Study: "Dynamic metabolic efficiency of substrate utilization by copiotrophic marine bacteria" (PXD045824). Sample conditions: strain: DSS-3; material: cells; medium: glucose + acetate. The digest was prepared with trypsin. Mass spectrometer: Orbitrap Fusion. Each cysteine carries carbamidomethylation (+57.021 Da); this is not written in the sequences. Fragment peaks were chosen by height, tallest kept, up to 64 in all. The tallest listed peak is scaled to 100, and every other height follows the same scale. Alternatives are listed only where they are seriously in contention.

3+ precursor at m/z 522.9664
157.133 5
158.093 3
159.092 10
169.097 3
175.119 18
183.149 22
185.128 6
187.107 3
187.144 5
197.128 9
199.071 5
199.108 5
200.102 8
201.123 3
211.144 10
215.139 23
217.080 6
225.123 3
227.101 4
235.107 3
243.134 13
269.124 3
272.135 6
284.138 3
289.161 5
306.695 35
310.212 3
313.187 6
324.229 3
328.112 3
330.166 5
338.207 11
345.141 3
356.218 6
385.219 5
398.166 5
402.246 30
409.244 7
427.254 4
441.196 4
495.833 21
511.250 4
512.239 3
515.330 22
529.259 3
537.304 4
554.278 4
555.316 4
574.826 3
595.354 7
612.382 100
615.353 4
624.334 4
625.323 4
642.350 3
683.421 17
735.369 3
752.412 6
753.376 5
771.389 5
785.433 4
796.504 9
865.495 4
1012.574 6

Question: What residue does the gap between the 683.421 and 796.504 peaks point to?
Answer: Gap of 113.083 observed, consistent with residue mass 113.084 for leucine or isoleucine (L/I).

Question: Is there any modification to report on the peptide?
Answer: No modification to report.

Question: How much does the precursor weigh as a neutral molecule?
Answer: 1565.877 Da, i.e. (m/z − 1.00728) × 3.

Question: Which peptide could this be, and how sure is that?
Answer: EIIAQSELAPILNR, 99%

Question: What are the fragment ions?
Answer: y5 at 612.382 | y5++ at 306.695 | y3 at 402.246 | a2 at 215.139 | y4 at 515.330 | internal-PI-CO at 183.149 | y1 at 175.119 | y6 at 683.421 | b2 at 243.134 | b3-H2O at 338.207 | internal-PI at 211.144 | y7 at 796.504 | internal-AQ at 200.102 | b4-H2O at 409.244 | y5-NH3 at 595.354 | y9 at 1012.574 | internal-SE at 217.080 | internal-IA at 185.128 | internal-IAQ at 313.187 | y2-NH3 at 272.135 | b3 at 356.218 | y3-NH3 at 385.219 | internal-IA-CO at 157.133 | internal-SE-H2O at 199.071 | internal-SEL at 330.166 | y2 at 289.161 | b7 at 771.389 | b7-H2O at 753.376 | b5-H2O at 537.304 | b6-H2O at 624.334 | b4 at 427.254 | b6-NH3 at 625.323 | b5 at 555.316 | b6 at 642.350 | internal-AP at 169.097 | b2-H2O at 225.123 | y1-NH3 at 158.093 | internal-PIL at 324.229 | internal-QSE at 345.141